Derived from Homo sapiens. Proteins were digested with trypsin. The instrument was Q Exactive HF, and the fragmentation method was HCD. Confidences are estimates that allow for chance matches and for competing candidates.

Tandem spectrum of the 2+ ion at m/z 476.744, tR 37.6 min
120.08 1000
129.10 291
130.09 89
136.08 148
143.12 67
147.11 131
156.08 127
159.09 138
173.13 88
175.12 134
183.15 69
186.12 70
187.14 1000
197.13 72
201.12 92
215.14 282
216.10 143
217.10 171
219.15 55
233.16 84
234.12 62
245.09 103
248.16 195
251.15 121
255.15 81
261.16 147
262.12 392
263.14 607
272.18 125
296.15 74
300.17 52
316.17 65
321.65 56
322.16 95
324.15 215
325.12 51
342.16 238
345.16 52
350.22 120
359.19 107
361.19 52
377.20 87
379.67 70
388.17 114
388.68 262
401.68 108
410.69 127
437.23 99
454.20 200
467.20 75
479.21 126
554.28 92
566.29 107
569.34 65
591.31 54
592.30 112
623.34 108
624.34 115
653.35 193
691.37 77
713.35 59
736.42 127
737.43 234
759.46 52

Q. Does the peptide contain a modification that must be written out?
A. No.

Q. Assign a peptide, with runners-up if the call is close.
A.
1. FNVLHWH [98%]

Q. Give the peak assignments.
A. 120.08: imm. F | 156.08: y1+ | 159.09: imm. W | 234.12: a2+ | 245.09: b2-NH3+ | 262.12: b2+ | 324.15: y2-H2O+ | 342.16: y2+ | 350.22: int. VLH | 361.19: b3+ | 437.23: int. LHW | 479.21: y3+ | 592.30: y4+ | 691.37: y5+